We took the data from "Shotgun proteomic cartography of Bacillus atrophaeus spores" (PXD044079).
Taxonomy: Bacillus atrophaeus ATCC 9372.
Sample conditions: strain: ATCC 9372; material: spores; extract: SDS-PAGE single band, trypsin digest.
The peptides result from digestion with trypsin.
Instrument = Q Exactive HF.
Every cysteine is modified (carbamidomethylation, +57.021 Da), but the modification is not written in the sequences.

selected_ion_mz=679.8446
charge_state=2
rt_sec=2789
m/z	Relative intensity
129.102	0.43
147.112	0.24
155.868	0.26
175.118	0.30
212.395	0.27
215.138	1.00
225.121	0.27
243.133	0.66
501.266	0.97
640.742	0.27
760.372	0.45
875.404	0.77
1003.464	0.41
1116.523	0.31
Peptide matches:
#1 EILQDTSAPQEK: high
Mods: none; Elemental formula: C57H95N15O23; Theoretical neutral mass: 1357.6725 Da; Intensity explained: 79%; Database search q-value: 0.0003; Protein: Phosphorylated protein phosphatase (BATR1942_05675, A0ABN3Z7X7); Residues: 210-221; Precursor neutral mass: 1357.675 Da
Peak labels:
  129.102 y1-H2O
  147.112 y1
  215.138 a2
  225.121 b2-H2O
  243.133 b2
  501.266 y4
  760.372 y7
  875.404 y8
  1003.464 y9